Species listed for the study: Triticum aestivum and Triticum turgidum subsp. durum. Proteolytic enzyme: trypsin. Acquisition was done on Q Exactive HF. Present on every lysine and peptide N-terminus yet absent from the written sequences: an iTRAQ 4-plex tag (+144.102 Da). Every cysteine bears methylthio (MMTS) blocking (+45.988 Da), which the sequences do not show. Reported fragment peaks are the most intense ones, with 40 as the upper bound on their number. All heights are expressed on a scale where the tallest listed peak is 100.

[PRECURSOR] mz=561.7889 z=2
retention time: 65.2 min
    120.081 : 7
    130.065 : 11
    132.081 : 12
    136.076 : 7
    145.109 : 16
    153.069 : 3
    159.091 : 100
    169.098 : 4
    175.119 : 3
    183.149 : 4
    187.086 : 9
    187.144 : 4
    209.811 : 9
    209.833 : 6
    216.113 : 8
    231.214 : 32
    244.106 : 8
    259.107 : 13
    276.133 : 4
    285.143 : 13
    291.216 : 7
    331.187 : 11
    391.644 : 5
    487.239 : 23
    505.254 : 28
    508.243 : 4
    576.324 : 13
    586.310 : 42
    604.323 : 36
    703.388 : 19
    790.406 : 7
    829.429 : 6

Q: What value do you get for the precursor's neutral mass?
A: It comes to 1121.563 Da, via (m/z − 1.00728) × 2.

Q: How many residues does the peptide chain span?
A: Residues: 9.

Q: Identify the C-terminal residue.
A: A, that is, alanine.

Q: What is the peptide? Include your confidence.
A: WSSVVSGWA, probability 99%

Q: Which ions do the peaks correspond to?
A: 145.11: tag ion; 159.09: immonium W; 216.11: GW-CO internal; 244.11: GW internal; 276.13: y2; 331.19: b1; 487.24: b3-H2O; 505.25: b3; 576.32: a4; 586.31: b4-H2O; 604.32: b4; 703.39: b5; 790.41: b6; 829.43: b7-H2O